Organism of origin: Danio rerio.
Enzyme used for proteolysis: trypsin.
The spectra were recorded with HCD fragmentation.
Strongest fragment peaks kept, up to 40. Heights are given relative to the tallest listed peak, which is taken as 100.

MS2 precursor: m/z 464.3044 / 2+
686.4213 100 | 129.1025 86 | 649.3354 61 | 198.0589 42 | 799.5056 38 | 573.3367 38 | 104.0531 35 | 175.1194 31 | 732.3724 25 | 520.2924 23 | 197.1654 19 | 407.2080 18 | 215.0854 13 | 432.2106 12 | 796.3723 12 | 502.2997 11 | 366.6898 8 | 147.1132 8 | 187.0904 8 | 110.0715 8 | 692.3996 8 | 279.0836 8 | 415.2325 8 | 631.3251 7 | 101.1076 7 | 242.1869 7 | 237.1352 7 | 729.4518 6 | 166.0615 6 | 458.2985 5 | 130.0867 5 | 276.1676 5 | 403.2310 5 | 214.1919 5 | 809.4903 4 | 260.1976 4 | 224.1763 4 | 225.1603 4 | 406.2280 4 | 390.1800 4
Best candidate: KLLDIVAR
Estimated probability: 0.85
Mass error: +3.2 ppm; Share of listed intensity explained: 33%; Residues the ladder does not order: D4-A7
Assignments: 175.1194 = y1; 573.3367 = y5; 686.4213 = y6; 799.5056 = y7; 242.1869 = b2; 224.1763 = b2-H2O; 225.1603 = b2-NH3; 101.1076 = a1; 214.1919 = a2